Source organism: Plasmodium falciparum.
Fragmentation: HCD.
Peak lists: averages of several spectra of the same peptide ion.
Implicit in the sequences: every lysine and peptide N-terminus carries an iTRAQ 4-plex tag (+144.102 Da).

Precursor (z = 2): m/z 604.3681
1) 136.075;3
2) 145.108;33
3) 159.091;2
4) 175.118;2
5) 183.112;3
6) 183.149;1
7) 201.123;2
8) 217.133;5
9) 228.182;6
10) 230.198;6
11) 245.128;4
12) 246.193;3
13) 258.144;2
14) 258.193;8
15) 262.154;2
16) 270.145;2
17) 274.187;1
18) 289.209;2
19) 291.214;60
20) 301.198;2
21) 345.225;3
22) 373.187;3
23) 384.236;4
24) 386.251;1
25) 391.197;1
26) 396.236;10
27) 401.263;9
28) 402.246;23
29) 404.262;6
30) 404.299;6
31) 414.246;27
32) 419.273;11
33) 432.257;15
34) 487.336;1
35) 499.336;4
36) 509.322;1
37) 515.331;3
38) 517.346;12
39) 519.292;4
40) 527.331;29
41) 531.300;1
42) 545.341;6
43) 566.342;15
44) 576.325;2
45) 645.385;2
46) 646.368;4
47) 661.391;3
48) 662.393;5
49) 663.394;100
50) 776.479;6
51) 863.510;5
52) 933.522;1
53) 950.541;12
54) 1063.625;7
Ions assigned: y1+ +K 291.214, y2+ +Q 419.273, y3+ +F 566.342, y4+ +P 663.394, y5+ +L 776.479, y6+ +S 863.510, y7+ +S 950.541, b1+ +L 258.193, b2+ +S 345.225, b3+ +S 432.257, b4+ +L 545.341, y1-NH3+ 274.187, y2-H2O+ 401.263, y2-NH3+ 402.246, y4-H2O+ 645.385, y4-NH3+ 646.368, y7-NH3+ 933.522, b3-H2O+ 414.246, b4-H2O+ 527.331, a1+ 230.198, a3+ 404.262, a4+ 517.346, int. SL-H2O 183.112, int. SL 201.123, int. PF-CO 217.133, int. PF 245.128, int. PFQ 373.187, whole tag 145.108
Candidates, best first:
- LSSLPFQK - 99%
Mods: only the fixed ones
Theoretical neutral mass: 1206.7216 Da
Backbone bonds with an ion: 7 of 7
Residues whose order the peaks leave open: none